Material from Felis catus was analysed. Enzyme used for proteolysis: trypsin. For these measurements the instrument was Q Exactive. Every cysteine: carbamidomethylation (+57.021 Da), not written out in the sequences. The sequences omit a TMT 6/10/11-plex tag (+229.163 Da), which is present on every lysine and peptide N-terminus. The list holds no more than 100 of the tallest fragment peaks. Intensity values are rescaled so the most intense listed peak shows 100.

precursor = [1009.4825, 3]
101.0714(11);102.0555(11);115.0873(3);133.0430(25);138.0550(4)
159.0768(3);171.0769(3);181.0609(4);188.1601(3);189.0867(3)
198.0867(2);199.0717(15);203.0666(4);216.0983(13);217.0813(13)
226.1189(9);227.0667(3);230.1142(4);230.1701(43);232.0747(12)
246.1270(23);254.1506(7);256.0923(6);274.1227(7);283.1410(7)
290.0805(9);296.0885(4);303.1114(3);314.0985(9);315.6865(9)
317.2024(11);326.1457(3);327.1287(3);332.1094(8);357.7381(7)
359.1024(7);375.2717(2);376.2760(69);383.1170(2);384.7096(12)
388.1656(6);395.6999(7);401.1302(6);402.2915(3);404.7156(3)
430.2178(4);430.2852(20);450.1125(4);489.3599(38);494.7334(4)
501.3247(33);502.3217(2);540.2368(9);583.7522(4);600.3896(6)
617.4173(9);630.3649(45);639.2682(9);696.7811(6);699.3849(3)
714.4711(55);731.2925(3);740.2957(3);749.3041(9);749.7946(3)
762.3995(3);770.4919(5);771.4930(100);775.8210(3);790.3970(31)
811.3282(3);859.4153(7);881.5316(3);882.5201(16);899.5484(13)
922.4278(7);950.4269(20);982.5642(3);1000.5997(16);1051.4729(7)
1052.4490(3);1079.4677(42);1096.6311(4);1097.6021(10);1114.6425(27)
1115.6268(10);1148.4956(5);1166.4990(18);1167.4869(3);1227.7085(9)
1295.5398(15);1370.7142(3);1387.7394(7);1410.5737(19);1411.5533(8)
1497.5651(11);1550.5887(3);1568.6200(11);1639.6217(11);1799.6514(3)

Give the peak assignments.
{"376.28": "y1 +K", "489.36": "y2 +L", "617.42": "y3 +Q", "714.47": "y4 +P", "357.74": "y4^2", "771.49": "y5 +G", "899.55": "y6 +Q", "1000.60": "y7 +T", "1114.64": "y8 +N", "317.20": "b1 +S", "430.29": "b2 +L", "501.32": "b3 +A", "630.36": "b4 +E", "790.40": "b5 +C", "950.43": "b6 +C", "1079.47": "b7 +E", "1166.50": "b8 +S", "1295.54": "b9 +E", "1410.57": "b10 +D", "600.39": "y3-NH3", "882.52": "y6-NH3", "1096.63": "y8-H2O", "1097.60": "y8-NH3", "1370.71": "y10-NH3", "1148.50": "b8-H2O", "402.29": "a2", "762.40": "a5", "922.43": "a6", "1051.47": "a7", "159.08": "int SA", "189.09": "int ES-CO", "198.09": "int NT-H2O", "199.07": "int ES-H2O", "203.07": "int DS", "216.10": "int NT", "217.08": "int ES", "226.12": "int PQ", "230.11": "int TQ", "232.07": "int AC", "246.13": "int CI-CO", "274.12": "int CI", "283.14": "int QGP", "290.08": "int EC", "303.11": "int AAC", "314.10": "int SED-H2O", "332.11": "int SED", "388.17": "int CIN", "450.11": "int ECC", "101.07": "immonium Q", "102.06": "immonium E", "133.04": "immonium C(cam)", "230.17": "intact tag"}

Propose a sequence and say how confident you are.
{"SLAECCESEDSAACINTQGPQLK": 0.99}

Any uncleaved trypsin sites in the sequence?
No.